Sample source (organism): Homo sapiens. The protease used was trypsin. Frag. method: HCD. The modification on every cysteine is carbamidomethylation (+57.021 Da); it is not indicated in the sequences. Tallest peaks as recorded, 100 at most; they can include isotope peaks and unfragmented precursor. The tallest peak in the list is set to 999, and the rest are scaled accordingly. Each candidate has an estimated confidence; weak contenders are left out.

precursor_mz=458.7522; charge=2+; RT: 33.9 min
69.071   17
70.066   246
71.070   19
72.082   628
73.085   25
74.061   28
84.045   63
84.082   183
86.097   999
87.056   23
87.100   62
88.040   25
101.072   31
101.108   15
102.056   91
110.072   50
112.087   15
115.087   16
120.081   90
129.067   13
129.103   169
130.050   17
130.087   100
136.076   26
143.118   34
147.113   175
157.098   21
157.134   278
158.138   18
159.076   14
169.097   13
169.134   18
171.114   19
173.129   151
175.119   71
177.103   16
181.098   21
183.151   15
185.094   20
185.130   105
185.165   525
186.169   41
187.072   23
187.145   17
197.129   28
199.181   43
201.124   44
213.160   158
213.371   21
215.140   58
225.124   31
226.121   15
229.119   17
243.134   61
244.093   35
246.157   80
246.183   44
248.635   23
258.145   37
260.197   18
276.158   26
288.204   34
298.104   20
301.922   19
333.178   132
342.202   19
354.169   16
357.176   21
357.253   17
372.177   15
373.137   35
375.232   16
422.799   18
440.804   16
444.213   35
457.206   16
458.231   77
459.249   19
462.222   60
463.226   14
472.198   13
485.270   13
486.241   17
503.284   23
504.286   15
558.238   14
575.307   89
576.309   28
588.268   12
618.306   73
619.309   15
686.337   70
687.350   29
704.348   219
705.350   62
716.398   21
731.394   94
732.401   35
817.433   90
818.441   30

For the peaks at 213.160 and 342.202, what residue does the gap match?
Observed difference: 129.042. Matching residue: glutamate (E). Residue mass: 129.043.

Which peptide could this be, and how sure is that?
VLELEGEK
Confidence: near certain

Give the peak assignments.
147.11 → y1
276.16 → y2
333.18 → y3
462.22 → y4
575.31 → y5
704.35 → y6
817.43 → y7
213.16 → b2
342.20 → b3
129.10 → y1-H2O
130.09 → y1-NH3
258.15 → y2-H2O
444.21 → y4-H2O
686.34 → y6-H2O
185.17 → a2
159.08 → internal EG-CO
187.07 → internal EG
215.14 → internal LE-CO
225.12 → internal LE-H2O
243.13 → internal LE
354.17 → internal ELE-H2O
372.18 → internal ELE
72.08 → Imm-V
84.05 → Imm-E-H2O
84.08 → Imm-K-NH3
86.10 → Imm-L/I
101.11 → Imm-K
102.06 → Imm-E
73.09 → Imm-V 13C
87.10 → Imm-L/I 13C
186.17 → a2 13C
463.23 → y4 13C
576.31 → y5 13C
705.35 → y6 13C
818.44 → y7 13C